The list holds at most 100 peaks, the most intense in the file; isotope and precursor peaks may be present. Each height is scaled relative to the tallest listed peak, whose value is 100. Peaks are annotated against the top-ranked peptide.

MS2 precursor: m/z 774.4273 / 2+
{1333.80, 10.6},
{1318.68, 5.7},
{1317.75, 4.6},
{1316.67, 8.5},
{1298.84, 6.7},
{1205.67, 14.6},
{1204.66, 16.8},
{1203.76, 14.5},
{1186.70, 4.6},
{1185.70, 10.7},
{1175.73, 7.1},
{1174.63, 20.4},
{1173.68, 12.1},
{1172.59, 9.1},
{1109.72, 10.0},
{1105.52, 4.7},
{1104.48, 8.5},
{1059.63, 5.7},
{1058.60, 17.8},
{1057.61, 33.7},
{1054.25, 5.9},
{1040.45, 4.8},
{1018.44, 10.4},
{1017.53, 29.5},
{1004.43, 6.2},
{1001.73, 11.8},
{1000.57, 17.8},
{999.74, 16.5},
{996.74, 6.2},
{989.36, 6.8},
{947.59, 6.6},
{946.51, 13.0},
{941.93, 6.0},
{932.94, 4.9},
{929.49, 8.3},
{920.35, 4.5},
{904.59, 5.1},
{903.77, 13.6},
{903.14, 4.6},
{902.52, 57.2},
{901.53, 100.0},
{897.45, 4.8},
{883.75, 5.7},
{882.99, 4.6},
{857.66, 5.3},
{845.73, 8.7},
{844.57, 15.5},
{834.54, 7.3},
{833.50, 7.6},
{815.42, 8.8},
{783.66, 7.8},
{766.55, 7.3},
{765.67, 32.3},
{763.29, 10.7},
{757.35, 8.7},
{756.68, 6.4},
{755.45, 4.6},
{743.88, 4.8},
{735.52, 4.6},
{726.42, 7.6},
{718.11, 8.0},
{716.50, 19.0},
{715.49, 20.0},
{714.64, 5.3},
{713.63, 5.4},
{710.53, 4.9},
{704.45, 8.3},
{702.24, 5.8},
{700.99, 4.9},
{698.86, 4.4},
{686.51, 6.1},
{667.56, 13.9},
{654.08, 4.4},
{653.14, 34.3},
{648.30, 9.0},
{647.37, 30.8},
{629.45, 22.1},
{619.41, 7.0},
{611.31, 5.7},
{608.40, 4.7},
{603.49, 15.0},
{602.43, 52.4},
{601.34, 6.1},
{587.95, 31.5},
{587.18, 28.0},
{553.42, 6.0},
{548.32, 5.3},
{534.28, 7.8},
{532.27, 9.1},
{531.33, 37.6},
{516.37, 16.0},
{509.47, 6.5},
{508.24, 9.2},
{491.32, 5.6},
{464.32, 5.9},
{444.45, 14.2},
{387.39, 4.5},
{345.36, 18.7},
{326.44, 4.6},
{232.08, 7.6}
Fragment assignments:
232.08	y2
345.36	y3
444.45	y4
531.33	y5
602.43	y6
715.49	y7
844.57	y8
901.53	y9
1000.57	y10
1057.61	y11
1204.66	y12
1333.80	y13
667.56	y13^2
718.11	y14^2
491.32	b4
548.32	b5
647.37	b6
704.45	b7
833.50	b8
946.51	b9
1017.53	b10
1104.48	b11
1203.76	b12
629.45	b6-H2O
815.42	b8-H2O
1185.70	b12-H2O
619.41	a6
1316.67	b13 or y13-NH3
765.67	parent-H2O^2
532.27	y5 13C
603.49	y6 13C
648.30	b6 13C
845.73	y8 13C
902.52	y9 13C
947.59	b9 13C
1001.73	y10 13C
1018.44	b10 13C
1058.60	y11 13C
1105.52	b11 13C
1205.67	y12 13C
ID: ITEFGVGEIASVIGR
Confidence: 0.99
Alternative assignments: none
Mods: none; Molecular formula: C69H114N18O22; Monoisotopic mass: 1546.8355 Da; Cleavages seen: 13 of 14; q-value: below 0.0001; Precursor neutral mass: 1546.840 Da; Stretches of unproven order: G14-R15

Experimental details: The study covers Bathymodiolus thermophilus and Bathymodiolus azoricus. Experimental condition: material: gill tissue. The digest was prepared with trypsin. MS2 resolution: low (0.5 m/z tolerance).